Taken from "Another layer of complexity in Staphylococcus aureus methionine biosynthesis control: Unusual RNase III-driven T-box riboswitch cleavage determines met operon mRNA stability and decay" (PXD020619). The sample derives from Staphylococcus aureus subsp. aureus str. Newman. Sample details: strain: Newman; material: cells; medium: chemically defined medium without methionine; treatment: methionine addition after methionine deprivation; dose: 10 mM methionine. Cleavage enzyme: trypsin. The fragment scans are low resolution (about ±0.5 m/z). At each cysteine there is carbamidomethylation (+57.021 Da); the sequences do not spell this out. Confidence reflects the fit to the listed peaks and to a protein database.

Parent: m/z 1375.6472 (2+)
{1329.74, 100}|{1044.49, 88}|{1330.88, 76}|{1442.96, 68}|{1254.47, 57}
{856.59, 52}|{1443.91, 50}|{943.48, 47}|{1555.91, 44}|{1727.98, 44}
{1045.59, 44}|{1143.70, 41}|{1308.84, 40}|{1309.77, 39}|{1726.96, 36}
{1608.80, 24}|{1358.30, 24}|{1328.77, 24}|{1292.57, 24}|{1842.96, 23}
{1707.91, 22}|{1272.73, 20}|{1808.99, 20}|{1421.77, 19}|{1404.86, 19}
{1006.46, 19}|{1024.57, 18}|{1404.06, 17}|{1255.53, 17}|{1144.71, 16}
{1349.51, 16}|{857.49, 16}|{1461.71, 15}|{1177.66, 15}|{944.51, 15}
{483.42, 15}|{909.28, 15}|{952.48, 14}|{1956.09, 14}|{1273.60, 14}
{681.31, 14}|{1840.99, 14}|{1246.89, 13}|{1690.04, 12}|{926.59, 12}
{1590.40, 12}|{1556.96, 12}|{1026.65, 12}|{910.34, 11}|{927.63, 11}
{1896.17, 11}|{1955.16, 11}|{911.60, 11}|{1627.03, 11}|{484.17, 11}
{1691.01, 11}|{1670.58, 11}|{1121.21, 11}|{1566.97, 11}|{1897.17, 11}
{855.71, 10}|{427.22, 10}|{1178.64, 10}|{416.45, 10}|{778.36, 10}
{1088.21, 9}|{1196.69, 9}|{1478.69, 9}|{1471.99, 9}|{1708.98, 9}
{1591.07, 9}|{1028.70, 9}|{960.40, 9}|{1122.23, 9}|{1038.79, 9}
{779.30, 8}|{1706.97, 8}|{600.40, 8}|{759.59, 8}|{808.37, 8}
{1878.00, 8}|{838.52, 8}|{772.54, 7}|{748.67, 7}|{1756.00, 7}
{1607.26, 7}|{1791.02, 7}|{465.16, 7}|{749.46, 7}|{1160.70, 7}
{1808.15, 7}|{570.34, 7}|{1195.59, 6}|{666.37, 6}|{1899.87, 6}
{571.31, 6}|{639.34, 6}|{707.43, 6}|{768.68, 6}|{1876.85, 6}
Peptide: TGYEVMDLDGNIIGEVTSGTQSPSSGK(+8.01), 99%
Bond coverage: 13 of 26
Organism: Staphylococcus aureus
Observed mass: 2749.280 Da
Stretches of unproven order: T1-M6, L8-D9, G10-N11, G19-Q21, P23-K27
Explained peaks:
483.42	y_5
570.34	y_6
681.31	b_6
778.36	b_7-H2O
838.52	y_9-H2O
856.59	y_9
857.49	y_9 M+1
926.59	y_10-NH3
943.48	y_10
944.51	y_10 M+1
1006.46	b_9-H2O
1024.57	b_9
1026.65	y_11-H2O or y_21-H2O^2+
1044.49	y_11
1045.59	y_11 M+1
1143.70	y_12
1144.71	y_12 M+1
1177.66	b_11-H2O
1195.59	b_11
1272.73	y_13
1273.60	y_13 M+1
1308.84	b_12
1309.77	b_12 M+1
1329.74	y_14
1330.88	y_14 M+1
1421.77	b_13
1442.96	y_15
1443.91	y_15 M+1
1461.71	b_14-NH3
1478.69	b_14
1555.91	y_16
1556.96	y_16 M+1
1706.97	b_16
1726.96	y_18
1727.98	y_18 M+1
1791.02	b_17-NH3
1876.85	b_18-H2O
1878.00	b_18-NH3
1955.16	y_20
1956.09	y_20 M+1